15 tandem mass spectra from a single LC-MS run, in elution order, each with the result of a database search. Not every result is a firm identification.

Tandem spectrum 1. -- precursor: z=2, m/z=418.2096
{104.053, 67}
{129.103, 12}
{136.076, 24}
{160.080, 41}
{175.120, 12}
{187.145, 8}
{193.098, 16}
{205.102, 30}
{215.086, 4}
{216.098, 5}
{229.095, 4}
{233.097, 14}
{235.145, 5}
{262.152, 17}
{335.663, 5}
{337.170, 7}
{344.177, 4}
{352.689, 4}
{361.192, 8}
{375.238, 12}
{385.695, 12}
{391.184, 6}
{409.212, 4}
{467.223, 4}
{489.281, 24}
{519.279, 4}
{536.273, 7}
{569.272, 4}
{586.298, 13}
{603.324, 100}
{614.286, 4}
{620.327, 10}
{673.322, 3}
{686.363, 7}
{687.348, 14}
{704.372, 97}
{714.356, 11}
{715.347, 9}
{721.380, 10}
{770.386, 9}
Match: MTNNLSR
P(correct): 0.99
PTMs: none
Theoretical neutral mass: 834.4018 Da
Cleavages seen: 6 of 6
Protein: FlxA-like protein (DEACI_2792, A0A8S0Y4X2)
Observed mass: 834.405 Da
Peak identities: 175.120 [y1 +R], 262.152 [y2 +S], 375.238 [y3 +L], 489.281 [y4 +N], 603.324 [y5 +N], 704.372 [y6 +T], 352.689 [y6 2+], 233.097 [b2 +MT], 586.298 [y5-NH3], 686.363 [y6-H2O], 687.348 [y6-NH3], 344.177 [y6-NH3 2+], 215.086 [b2-H2O], 205.102 [a2], 216.098 [internal TN], 229.095 [internal NN], 104.053 [immonium M]

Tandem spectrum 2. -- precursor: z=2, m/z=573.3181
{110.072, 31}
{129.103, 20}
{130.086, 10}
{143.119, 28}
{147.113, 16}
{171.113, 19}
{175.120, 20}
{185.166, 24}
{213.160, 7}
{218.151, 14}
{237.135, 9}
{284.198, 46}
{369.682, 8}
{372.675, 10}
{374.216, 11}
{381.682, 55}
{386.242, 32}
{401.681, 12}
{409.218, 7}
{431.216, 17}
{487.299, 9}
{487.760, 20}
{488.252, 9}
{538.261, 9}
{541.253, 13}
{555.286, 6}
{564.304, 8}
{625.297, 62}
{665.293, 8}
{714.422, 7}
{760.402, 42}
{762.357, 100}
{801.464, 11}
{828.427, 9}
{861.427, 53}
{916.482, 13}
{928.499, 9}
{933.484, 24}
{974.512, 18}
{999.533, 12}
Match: GIIVHSEYAR selected as M+1
P(correct): 0.90
PTMs: none
Theoretical neutral mass: 1143.6037 Da
Cleavages seen: 7 of 9
Observed mass: 1144.622 Da (M+1 peak)
Peak identities: 175.120 [y1 +R], 409.218 [y3 +YA], 538.261 [y4 +E], 625.297 [y5 +S], 762.357 [y6 +H], 381.682 [y6 2+], 861.427 [y7 +V], 431.216 [y7 2+], 974.512 [y8 +I], 487.760 [y8 2+], 171.113 [b2 +GI], 284.198 [b3 +I], 372.675 [y6-H2O 2+], 143.119 [a2], 564.304 [parent-NH3 2+], 185.166 [internal IV-CO], 213.160 [internal IV], 237.135 [internal VH], 110.072 [immonium H]
Another precursor seems to contribute: NNDSNLIQAR (2+, m/z 572.79): 374.216 [y3], 487.299 [y4], 801.464 [y7], 916.482 [y8]

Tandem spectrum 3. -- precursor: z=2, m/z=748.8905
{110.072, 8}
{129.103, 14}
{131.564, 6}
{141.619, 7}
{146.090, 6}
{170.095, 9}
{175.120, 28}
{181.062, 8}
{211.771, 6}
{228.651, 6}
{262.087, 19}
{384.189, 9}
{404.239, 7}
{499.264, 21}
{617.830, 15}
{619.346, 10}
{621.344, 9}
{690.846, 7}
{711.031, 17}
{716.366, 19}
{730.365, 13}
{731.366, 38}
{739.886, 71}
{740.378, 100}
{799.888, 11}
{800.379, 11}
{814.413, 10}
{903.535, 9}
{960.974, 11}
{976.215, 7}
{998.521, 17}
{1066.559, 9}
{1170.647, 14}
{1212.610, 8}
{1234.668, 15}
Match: QRVDLAMGPQPER
P(correct): 0.90
PTMs: none
Theoretical neutral mass: 1495.7565 Da
Cleavages seen: 3 of 12
Protein: 4-hydroxybenzoate decarboxylase subunit C (DEACI_2493, A0A8S0WPC2)
Observed mass: 1495.766 Da
Peak identities: 175.120 [y1 +R], 998.521 [y9], 1212.610 [y11 +VD], 499.264 [b4], 384.189 [y3-NH3], 739.886 [parent-H2O 2+], 740.378 [parent-NH3 2+]

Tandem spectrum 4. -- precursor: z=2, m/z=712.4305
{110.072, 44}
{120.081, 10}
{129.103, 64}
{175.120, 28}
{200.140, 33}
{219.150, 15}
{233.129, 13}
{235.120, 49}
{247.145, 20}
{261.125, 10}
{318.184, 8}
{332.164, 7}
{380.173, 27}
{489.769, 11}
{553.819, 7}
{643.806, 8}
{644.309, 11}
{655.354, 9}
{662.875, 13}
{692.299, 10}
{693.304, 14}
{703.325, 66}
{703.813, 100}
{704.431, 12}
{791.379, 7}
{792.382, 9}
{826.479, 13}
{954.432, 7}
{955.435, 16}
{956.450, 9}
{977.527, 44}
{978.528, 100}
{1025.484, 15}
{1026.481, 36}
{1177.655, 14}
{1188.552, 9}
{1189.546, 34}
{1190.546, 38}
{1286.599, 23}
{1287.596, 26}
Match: RVVESVGVPVQVR
P(correct): 0.60
Lower-ranked matches: something unlisted [0.40]
Observed mass: 1422.846 Da
Peak identities: 175.120 [y1 +R], 826.479 [b8]

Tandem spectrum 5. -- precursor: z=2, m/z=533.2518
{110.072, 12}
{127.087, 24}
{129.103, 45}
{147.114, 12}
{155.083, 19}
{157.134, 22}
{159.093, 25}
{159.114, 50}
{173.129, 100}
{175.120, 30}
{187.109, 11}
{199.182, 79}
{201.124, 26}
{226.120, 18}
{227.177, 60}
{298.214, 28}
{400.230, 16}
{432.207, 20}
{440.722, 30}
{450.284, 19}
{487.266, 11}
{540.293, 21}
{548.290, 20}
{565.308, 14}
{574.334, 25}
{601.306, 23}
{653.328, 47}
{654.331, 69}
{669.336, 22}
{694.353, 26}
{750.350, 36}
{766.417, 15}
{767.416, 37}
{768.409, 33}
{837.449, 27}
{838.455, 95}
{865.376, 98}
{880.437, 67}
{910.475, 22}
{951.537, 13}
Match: SLDSDLMER
P(correct): 0.99
PTMs: none
Theoretical neutral mass: 1064.4808 Da
Cleavages seen: 4 of 8
Protein: HD/PDEase domain protein (DEACI_0122, A0A8S0XA45)
Observed mass: 1064.489 Da
Peak identities: 175.120 [y1 +R], 548.290 [y4 +LME], 750.350 [y6 +SD], 865.376 [y7 +D], 201.124 [b2 +SL], 173.129 [a2]
Another precursor seems to contribute: LLAIGGGTYAK (2+, m/z 532.31): 147.114 [y1], 227.177 [b2], 298.214 [b3], 653.328 [y7], 766.417 [y8], 837.449 [y9]

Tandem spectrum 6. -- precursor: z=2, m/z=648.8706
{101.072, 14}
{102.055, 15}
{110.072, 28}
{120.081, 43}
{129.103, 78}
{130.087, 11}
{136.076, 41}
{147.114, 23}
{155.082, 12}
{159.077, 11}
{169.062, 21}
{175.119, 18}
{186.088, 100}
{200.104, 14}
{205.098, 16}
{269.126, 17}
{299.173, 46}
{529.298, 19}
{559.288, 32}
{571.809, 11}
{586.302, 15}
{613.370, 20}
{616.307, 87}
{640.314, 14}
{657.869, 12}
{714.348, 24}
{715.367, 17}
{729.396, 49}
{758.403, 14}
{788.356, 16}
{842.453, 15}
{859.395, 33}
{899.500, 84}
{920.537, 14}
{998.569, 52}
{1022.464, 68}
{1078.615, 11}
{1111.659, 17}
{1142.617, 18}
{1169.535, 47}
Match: GQIVGLLGPNGSGK
P(correct): 0.99
PTMs: none
Theoretical neutral mass: 1295.7197 Da
Cleavages seen: 7 of 13
Protein: ABC transporter (DEACI_1011, A0A8S0W245)
Observed mass: 1295.727 Da
Peak identities: 147.114 [y1 +K], 559.288 [y6], 616.307 [y7 +G], 729.396 [y8 +L], 899.500 [y10 +GL], 998.569 [y11 +V], 1111.659 [y12 +I], 186.088 [b2 +GQ], 299.173 [b3 +I], 129.103 [y1-H2O], 130.087 [y1-NH3], 169.062 [b2-NH3], 155.082 [internal GP], 269.126 [internal GPN], 101.072 [immonium Q]
Another precursor seems to contribute: KFYASDYFTR (2+, m/z 649.32): 175.119 [y1], 586.302 [y4], 859.395 [y7], 1022.464 [b8], 1169.535 [y9]

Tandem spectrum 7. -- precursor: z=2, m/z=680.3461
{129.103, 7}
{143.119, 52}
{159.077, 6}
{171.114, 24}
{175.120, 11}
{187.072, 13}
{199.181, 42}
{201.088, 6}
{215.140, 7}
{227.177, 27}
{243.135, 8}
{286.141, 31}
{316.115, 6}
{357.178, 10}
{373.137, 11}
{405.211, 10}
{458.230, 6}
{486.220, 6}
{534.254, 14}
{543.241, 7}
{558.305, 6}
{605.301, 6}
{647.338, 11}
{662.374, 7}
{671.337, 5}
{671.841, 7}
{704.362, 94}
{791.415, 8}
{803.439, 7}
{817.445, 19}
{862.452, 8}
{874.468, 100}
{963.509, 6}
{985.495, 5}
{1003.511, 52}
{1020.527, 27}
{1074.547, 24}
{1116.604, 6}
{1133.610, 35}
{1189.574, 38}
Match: GIDAEGLGLETER
P(correct): 0.99
PTMs: none
Theoretical neutral mass: 1358.6678 Da
Cleavages seen: 10 of 12
Protein: Dihydrolipoyl dehydrogenase (DEACI_0206, A0A8S0Y4F7)
Observed mass: 1358.678 Da
Peak identities: 175.120 [y1 +R], 405.211 [y3 +TE], 534.254 [y4 +E], 647.338 [y5 +L], 704.362 [y6 +G], 817.445 [y7 +L], 874.468 [y8 +G], 1003.511 [y9 +E], 1074.547 [y10 +A], 1189.574 [y11 +D], 171.114 [b2 +GI], 286.141 [b3 +D], 357.178 [b4 +A], 486.220 [b5 +E], 543.241 [b6 +G], 985.495 [y9-H2O], 143.119 [a2], 458.230 [a5], 671.337 [parent-H2O 2+], 159.077 [internal DA-CO], 187.072 [internal DA], 201.088 [internal AE], 215.140 [internal LE-CO], 243.135 [internal LE], 316.115 [internal DAE], 373.137 [internal DAEG], 671.841 [parent-H2O 2+ isotope]
Another precursor seems to contribute: IILGTAETEIATK (2+, m/z 680.40): 227.177 [b2], 662.374 [y6], 791.415 [y7], 862.452 [y8], 963.509 [y9], 1020.527 [y10], 1133.610 [y11]

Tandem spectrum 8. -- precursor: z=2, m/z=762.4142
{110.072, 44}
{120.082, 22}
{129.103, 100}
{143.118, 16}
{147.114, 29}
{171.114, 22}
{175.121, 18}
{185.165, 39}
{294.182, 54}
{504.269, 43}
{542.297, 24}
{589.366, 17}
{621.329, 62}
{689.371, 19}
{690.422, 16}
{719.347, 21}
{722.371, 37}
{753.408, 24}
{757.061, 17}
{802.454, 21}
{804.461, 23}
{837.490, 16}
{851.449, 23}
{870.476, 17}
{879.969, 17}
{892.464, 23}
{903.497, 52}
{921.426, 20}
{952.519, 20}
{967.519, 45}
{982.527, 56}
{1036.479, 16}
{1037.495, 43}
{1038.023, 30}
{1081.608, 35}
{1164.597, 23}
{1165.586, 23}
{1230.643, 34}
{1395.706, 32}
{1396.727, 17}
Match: KGQEVFLTPTEFK
P(correct): 0.99
PTMs: none
Theoretical neutral mass: 1522.8031 Da
Cleavages seen: 8 of 12
Protein: Stage 0 sporulation protein A homolog (DEACI_0138, A0A8S0WDS8)
Observed mass: 1522.814 Da
Peak identities: 147.114 [y1 +K], 294.182 [y2 +F], 621.329 [y5 +PTE], 722.371 [y6 +T], 982.527 [y8 +FL], 1081.608 [y9 +V], 1395.706 [y12 +GQE], 542.297 [b5], 689.371 [b6 +F], 802.454 [b7 +L], 903.497 [b8 +T], 1230.643 [b11 +PTE], 129.103 [y1-H2O], 753.408 [parent-H2O 2+], 120.082 [immonium F]
Another precursor seems to contribute: IVDQEKYASGDKDFTSILTR (3+, m/z 762.73): 175.121 [y1], 589.366 [y5], 690.422 [y6], 837.490 [y7], 952.519 [y8]

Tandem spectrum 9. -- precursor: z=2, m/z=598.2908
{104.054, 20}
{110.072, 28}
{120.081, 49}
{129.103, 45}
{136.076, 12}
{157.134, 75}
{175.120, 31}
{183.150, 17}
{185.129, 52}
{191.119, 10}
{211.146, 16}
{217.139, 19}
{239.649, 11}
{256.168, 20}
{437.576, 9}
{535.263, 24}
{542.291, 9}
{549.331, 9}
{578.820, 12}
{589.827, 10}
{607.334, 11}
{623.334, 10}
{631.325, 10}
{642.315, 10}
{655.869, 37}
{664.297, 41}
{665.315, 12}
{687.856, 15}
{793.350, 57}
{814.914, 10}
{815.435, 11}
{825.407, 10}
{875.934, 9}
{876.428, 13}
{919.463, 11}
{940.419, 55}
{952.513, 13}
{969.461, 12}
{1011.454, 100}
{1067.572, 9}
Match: AIAFEESSWR
P(correct): 0.99
PTMs: none
Theoretical neutral mass: 1194.5669 Da
Cleavages seen: 5 of 9
Protein: Lytic transglycosylase catalytic (DEACI_0519, A0A8S0XVF8)
Observed mass: 1194.567 Da
Peak identities: 175.120 [y1 +R], 535.263 [y4 +SSW], 793.350 [y6 +EE], 940.419 [y7 +F], 1011.454 [y8 +A], 185.129 [b2 +AI], 256.168 [b3 +A], 157.134 [a2], 120.081 [immonium F]

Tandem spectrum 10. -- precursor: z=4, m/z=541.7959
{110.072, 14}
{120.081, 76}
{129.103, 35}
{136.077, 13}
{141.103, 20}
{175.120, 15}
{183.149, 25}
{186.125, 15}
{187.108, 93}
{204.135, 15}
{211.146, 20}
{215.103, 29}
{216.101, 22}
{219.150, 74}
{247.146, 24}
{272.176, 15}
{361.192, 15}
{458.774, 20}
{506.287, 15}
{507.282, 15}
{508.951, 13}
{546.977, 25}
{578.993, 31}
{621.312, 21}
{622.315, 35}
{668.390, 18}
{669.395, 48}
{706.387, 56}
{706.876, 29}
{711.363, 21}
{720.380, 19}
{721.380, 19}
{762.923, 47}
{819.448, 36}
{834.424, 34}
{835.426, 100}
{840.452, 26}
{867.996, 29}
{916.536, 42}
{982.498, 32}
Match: DVTNPLLGSVHDPIFQGAKR
P(correct): 0.90
PTMs: none
Theoretical neutral mass: 2163.1437 Da
Cleavages seen: 7 of 19
Protein: endopeptidase La (DEACI_0412, A0A8S0WL26)
Observed mass: 2163.154 Da
Peak identities: 175.120 [y1 +R], 706.387 [y6], 916.536 [y8 +PI], 458.774 [y8 2+], 762.923 [y14 2+], 508.951 [y14 3+], 819.448 [y15 2+ +L], 867.996 [y16 2+ +P], 578.993 [y16 3+], 215.103 [b2 +DV], 507.282 [y9-H2O 2+], 622.315 [b6-H2O], 721.380 [b14-NH3 2+], 187.108 [a2], 183.149 [internal PL-CO], 211.146 [internal PL], 216.101 [internal TN], 110.072 [immonium H], 120.081 [immonium F]

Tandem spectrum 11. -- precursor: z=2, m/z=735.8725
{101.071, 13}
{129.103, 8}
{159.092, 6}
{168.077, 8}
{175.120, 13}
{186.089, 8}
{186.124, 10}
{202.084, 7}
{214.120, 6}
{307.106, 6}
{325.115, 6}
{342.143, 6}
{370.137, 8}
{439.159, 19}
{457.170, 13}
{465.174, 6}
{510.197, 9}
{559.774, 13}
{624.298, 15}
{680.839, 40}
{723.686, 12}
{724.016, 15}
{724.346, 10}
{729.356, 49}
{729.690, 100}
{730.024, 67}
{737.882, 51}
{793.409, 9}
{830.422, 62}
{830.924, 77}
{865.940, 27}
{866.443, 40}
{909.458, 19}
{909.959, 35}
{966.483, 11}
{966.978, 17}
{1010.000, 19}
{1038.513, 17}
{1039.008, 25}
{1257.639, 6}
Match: NVSVFMPYADSLK
P(correct): 0.60
Lower-ranked matches: something unlisted [0.40]
Observed mass: 1469.730 Da
Peak identities: 793.409 [y7], 1257.639 [y11], 214.120 [b2 +NV], 129.103 [y1-H2O], 186.124 [a2]

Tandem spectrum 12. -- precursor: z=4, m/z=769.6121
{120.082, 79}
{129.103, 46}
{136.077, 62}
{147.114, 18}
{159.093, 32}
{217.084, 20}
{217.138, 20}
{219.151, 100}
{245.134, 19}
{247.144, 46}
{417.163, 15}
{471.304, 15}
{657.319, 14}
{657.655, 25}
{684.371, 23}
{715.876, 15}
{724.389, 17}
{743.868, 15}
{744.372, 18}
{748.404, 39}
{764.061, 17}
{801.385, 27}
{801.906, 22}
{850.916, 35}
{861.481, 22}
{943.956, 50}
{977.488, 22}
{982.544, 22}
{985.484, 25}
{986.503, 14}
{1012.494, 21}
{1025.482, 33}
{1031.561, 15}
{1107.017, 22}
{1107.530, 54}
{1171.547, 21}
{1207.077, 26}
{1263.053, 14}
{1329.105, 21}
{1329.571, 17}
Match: VFATDEAEYYWVDYKDDATAFNGEKK
P(correct): 0.90
PTMs: none
Theoretical neutral mass: 3074.3822 Da
Cleavages seen: 11 of 25
Protein: Phosphoribosylaminoimidazole-succinocarboxamide synthase (purC, A0A8S0W7N9)
Observed mass: 3074.419 Da
Peak identities: 147.114 [y1 +K], 743.868 [y13 2+], 801.385 [y14 2+ +D], 850.916 [y15 2+ +V], 943.956 [y16 2+ +W], 1025.482 [y17 2+ +Y], 1107.017 [y18 2+ +Y], 1171.547 [y19 2+ +E], 1207.077 [y20 2+ +A], 1329.105 [y22 2+ +DE], 247.144 [b2 +VF], 129.103 [y1-H2O], 1263.053 [y21-NH3 2+], 219.151 [a2], 217.084 [internal TD], 417.163 [internal ATDE], 120.082 [immonium F], 136.077 [immonium Y], 159.093 [immonium W], 744.372 [y13 2+ isotope]

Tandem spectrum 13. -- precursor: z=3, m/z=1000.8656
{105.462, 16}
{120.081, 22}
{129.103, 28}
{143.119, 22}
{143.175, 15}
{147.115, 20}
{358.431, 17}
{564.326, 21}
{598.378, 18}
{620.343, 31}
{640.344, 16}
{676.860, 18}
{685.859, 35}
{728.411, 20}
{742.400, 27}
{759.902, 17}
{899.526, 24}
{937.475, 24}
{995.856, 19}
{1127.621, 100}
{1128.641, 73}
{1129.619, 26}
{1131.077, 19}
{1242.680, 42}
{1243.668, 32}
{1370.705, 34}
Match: ELEKIRGNDIAMIFQDPMTSLNPVLR
P(correct): 0.60
Lower-ranked matches: something unlisted [0.40]
Observed mass: 2999.575 Da
Peak identities: 899.526 [y8], 1127.621 [y10 +PM], 564.326 [y10 2+], 620.343 [b11 2+], 1370.705 [b12 +M], 685.859 [b12 2+], 742.400 [b13 2+ +I], 937.475 [b16 2+ +FQD], 676.860 [b12-H2O 2+], 120.081 [immonium F]

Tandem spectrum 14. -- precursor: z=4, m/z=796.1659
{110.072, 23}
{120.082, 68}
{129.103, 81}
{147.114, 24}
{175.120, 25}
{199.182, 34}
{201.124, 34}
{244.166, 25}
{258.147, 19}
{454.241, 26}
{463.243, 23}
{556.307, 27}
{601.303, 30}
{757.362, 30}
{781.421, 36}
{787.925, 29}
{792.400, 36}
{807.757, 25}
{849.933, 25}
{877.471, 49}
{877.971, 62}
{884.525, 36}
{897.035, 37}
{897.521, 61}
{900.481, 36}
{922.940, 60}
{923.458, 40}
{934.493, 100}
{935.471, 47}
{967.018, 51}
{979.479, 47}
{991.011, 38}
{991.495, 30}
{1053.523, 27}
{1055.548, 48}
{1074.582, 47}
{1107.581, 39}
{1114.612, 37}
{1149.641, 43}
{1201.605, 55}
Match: IAKENPGNTFEINGTLEYEAQRAVELFK
P(correct): 0.90
PTMs: none
Theoretical neutral mass: 3180.6091 Da
Cleavages seen: 7 of 27
Protein: Leu/Ile/Val-binding protein family signature (DEACI_1620, A0A8S0XWE0)
Observed mass: 3180.634 Da
Peak identities: 147.114 [y1 +K], 877.471 [y15 2+], 934.493 [y16 2+ +N], 991.011 [y17 2+ +I], 1055.548 [y18 2+ +E], 556.307 [b5], 463.243 [b9 2+], 1201.605 [b11 +FE], 601.303 [b11 2+], 129.103 [y1-H2O], 454.241 [b9-H2O 2+], 120.082 [immonium F], 877.971 [y15 2+ isotope]

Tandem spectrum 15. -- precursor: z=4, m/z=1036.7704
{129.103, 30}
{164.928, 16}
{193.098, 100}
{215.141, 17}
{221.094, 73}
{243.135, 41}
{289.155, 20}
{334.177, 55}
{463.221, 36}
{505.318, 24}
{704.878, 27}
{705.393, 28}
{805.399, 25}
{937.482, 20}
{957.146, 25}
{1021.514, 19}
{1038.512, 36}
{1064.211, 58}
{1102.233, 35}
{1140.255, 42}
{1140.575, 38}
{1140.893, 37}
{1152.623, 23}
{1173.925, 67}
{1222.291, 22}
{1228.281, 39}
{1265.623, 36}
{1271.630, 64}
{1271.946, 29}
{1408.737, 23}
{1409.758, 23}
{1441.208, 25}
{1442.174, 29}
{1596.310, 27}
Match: GYLEYTDLPLVSHDFNGNQASSIVDGLSTIM(+15.99)LGDKMVK
P(correct): 0.55
Lower-ranked matches: something unlisted [0.45]
Observed mass: 4143.052 Da
Peak identities: 505.318 [y4], 937.482 [y8], 1408.737 [y13], 704.878 [y13 2+], 1140.575 [y22 2+], 221.094 [b2 +GY], 334.177 [b3 +L], 463.221 [b4 +E], 129.103 [y1-H2O], 193.098 [a2]

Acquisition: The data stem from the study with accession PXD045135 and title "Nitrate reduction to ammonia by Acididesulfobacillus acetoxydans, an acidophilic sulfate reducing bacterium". The sample was sourced from Acididesulfobacillus acetoxydans. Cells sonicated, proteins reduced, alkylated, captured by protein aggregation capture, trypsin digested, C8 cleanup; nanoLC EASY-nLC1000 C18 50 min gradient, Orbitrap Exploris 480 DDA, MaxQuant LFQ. Recorded for this sample: strain: DSM 29876; material: cells; medium: anoxic basal medium with glycerol and yeast extract; time: mid-exponential phase; treatment: nitrate as electron acceptor (20 mM nitrate). Enzymatic digestion was performed using trypsin. The measurements used Orbitrap Exploris 480 as the mass spectrometer and HCD for fragmentation.